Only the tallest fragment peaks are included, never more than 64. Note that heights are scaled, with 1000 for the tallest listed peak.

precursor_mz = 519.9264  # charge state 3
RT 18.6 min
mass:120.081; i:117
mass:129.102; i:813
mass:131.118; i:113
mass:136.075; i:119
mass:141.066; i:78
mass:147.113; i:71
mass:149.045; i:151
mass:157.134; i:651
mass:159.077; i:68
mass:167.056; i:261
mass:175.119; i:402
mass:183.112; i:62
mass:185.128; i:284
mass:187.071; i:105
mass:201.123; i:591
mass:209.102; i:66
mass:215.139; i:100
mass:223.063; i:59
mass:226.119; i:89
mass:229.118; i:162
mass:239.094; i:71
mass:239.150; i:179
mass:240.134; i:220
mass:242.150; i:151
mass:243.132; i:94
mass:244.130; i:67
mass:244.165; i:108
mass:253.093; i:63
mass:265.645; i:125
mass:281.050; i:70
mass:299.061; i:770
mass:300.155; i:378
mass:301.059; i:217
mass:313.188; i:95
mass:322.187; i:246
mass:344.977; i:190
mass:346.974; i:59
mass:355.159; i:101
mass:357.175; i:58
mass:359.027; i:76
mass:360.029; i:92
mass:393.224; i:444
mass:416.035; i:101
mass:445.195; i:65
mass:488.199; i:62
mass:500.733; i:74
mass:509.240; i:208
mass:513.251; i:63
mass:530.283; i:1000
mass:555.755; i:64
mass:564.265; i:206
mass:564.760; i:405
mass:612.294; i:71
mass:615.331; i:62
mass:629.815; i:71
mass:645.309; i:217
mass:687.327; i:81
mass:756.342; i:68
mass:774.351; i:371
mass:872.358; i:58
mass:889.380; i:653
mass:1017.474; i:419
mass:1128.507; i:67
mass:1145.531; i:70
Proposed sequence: LADLQKDEDHAFR
Confidence: 99%
Mods: none | Chemical formula: C67H104N20O23 | Error: -0.6 ppm | Bond coverage: 11 of 12 | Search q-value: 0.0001 | Protein: Small ribosomal subunit protein eS1 (RPS1, A0A177DKQ3) | Neutral mass: 1556.757 Da | Termini: one end was not made by the enzyme
Fragment assignments:
120.081  Imm-F
157.134  a2
159.077  AD-CO internal
175.119  y1
185.128  b2
187.071  AD internal
201.123  DL-CO internal
209.102  HA internal
229.118  DL internal
242.150  LQ internal
244.130  KD internal
253.093  DH internal
265.645  y4++
300.155  b3
322.187  y2
357.175  DLQ internal
393.224  y3
445.195  y7++
488.199  KDED internal
500.733  y8-NH3++
509.240  y8++
530.283  y4
564.265  y9-H2O++
564.760  y9-NH3++
629.815  y10++
645.309  y5
687.327  y11++
756.342  y6-H2O
774.351  y6
872.358  y7-NH3
889.380  y7
1017.474  y8
1128.507  y9-NH3
1145.531  y9

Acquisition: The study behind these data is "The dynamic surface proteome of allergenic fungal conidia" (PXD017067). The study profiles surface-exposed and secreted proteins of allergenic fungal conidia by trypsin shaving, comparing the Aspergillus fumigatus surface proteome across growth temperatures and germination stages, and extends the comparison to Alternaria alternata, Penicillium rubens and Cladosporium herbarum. Enzymatic digestion was performed using trypsin. The mass spectrometer used for acquisition was Q Exactive.